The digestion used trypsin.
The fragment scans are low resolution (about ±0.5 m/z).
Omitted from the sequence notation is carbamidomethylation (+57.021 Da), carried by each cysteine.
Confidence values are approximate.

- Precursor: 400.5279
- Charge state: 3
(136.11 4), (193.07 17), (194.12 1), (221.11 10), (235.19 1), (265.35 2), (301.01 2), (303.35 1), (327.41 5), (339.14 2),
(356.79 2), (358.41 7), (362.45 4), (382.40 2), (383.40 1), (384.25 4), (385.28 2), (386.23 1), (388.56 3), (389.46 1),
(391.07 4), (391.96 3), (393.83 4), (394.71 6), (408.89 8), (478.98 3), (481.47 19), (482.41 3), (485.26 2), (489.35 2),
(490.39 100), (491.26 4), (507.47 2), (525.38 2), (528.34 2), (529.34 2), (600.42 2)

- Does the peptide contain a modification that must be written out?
  No, none.

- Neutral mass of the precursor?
  Taking the proton mass 1.00728 off the m/z and then multiplying by 3 gives 1198.562 Da.

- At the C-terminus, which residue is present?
  R (arginine).

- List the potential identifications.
  GYYTGEPEKR
Confidence in the match: firm, 99%
Other contenders: none

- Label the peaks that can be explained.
  imm(Y) (136.11), a(2) (193.07), b(2) (221.11), y(6)++ (358.41), b(3) (384.25), precursor-H2O+++ (394.71), y(7)++ (408.89), y(8)-H2O++ (481.47), b(4) (485.26), y(8)++ (490.39)

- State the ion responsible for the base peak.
  Peak m/z 490.39 -> y(8)++: the last 8 residues (YTGEPEKR), charge 2+.

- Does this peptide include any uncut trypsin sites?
  1 skipped, after K9.

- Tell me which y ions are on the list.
  y6, y7 and y8.

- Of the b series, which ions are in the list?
  b2, b3 and b4.